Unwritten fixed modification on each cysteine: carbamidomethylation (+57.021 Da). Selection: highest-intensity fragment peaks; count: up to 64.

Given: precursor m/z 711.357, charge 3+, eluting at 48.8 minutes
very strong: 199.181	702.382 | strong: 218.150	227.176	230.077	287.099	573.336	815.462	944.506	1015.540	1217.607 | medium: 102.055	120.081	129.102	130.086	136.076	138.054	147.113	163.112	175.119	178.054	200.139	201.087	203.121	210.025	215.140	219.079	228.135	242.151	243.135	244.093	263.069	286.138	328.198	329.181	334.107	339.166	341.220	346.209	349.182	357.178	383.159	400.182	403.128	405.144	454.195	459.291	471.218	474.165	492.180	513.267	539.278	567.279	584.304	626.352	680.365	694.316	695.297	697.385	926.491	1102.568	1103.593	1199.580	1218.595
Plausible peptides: {"IINDGLAAM[+15.9949]DSAELENLQAK": "99%"}
Modified residues: oxidation on M9
Formula: C89H150N24O34S
Bond coverage: 16 of 19
Observed mass: 2131.049 Da
Residues whose order the peaks leave open: D4-G5, A8-M9
Identified fragments:
m/z 102.055: imm. E
m/z 129.102: y1-H2O
m/z 130.086: y1-NH3
m/z 147.113: y1
m/z 199.181: a2
m/z 200.139: y2-H2O
m/z 201.087: int AE
m/z 215.140: int EL-CO
m/z 218.150: y2
m/z 219.079: int AM[+15.9949]
m/z 227.176: b2
m/z 228.135: int IN
m/z 230.077: int ND
m/z 242.151: int LQ
m/z 243.135: int EL
m/z 244.093: int EN
m/z 263.069: int M[+15.9949]D
m/z 286.138: int DGL
m/z 287.099: int NDG
m/z 328.198: y3-H2O
m/z 329.181: y3-NH3
m/z 334.107: int AM[+15.9949]D
m/z 339.166: int LEN-H2O
m/z 341.220: b3
m/z 346.209: y3
m/z 357.178: int LEN
m/z 400.182: int INDG
m/z 405.144: int AAM[+15.9949]D
m/z 459.291: y4
m/z 513.267: b5
m/z 573.336: y5
m/z 626.352: b6
m/z 680.365: b7-NH3
m/z 697.385: b7
m/z 702.382: y6
m/z 815.462: y7
m/z 926.491: y8-H2O
m/z 944.506: y8
m/z 1015.540: y9
m/z 1102.568: y10
m/z 1199.580: y11-H2O
m/z 1217.607: y11

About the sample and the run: The sample was digested using trypsin. Mass spectrometer Q Exactive, fragmentation HCD.